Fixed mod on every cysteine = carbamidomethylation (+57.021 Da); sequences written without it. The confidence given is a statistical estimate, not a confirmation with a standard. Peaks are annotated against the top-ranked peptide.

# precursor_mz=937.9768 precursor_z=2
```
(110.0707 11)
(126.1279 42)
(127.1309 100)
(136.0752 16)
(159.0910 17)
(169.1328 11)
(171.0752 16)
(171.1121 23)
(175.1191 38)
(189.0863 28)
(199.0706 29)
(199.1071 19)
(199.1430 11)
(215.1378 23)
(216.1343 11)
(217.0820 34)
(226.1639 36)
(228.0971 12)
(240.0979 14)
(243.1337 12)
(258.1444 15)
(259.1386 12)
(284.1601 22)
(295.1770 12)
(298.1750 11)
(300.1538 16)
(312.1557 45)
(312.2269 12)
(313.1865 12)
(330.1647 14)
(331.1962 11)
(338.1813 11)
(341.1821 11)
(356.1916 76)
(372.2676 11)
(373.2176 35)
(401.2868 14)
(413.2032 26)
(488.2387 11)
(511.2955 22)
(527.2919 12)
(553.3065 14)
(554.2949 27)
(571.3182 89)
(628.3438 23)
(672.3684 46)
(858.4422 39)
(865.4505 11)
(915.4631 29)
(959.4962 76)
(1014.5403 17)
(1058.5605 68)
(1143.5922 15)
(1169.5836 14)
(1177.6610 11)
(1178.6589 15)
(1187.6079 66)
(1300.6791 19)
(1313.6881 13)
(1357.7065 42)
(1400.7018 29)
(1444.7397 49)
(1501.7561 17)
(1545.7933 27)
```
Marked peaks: 175.12 is y1, 373.22 is y3, 571.32 is y5, 672.37 is y6, 858.44 is y7, 959.50 is y8, 1058.56 is y9, 1187.61 is y10, 1300.68 is y11, 1357.71 is y12, 1444.74 is y13, 1545.79 is y14, 217.08 is b2, 330.16 is b3, 259.14 is y2-NH3, 356.19 is y3-NH3, 553.31 is y5-H2O, 554.29 is y5-NH3, 1169.58 is y10-H2O, 199.07 is b2-H2O, 312.16 is b3-H2O, 413.20 is b4-H2O, 189.09 is a2, 171.11 is int. GL, 199.11 is int. TP, 215.14 is int. TI, 243.13 is int. LE, 258.14 is int. SGL, 300.15 is int. GLE, 159.09 is imm(W)
Proposed peptides:
1. DTITSGLEVTWTPTPTR, probability 0.99
Molecular formula: C82H131N21O29; Monoisotopic mass: 1873.9422 Da; Error: -1.7 ppm; Matched intensity: 62%; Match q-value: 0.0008; Organism: Actinosynnema pretiosum; Precursor neutral mass: 1873.939 Da

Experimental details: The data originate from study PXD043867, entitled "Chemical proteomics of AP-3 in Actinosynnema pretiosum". Organism(s): Actinosynnema pretiosum. Recorded for this sample: strain: ATCC 31280; material: mycelium cell lysate; genotype: wild type; extract: photoaffinity probe pull-down, streptavidin enrichment; tmt mix: dead-YNE control probe (126) and QG-YNE AP-3 probe (127). Proteolysis: trypsin. MS/MS on Orbitrap Fusion Lumos, fragmentation by HCD.